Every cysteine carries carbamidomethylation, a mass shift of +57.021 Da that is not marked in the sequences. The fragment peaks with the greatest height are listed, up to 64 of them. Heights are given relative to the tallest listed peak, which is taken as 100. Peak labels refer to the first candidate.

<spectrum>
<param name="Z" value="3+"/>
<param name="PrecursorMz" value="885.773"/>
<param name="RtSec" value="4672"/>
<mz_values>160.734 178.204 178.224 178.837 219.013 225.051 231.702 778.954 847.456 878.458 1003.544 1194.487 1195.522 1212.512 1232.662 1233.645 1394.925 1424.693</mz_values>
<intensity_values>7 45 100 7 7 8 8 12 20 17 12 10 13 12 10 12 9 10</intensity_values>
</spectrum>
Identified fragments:
847.46,y6
1195.52,b10-NH3
1212.51,b10
1003.54,y8
1424.69,b12
Putative peptide: SQYAHYFDLSLVNNGVDETLK[+114.0429]K
Certainty: 50%
Close rivals: SQYAHYFDLSLVNNGVDETLKK[+114.0429] (prob. 5%)
Localization is not certain.

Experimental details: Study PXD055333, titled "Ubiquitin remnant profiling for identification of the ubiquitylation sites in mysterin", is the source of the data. Organism: Homo sapiens. Sample conditions: strain: HEK293T; material: cells; genotype: mysterin wild type overexpression; extract: K-ε-GG ubiquitin remnant peptide enrichment. Enzymatic digestion was performed using trypsin. Note that the data were acquired on Orbitrap Fusion Lumos with HCD fragmentation.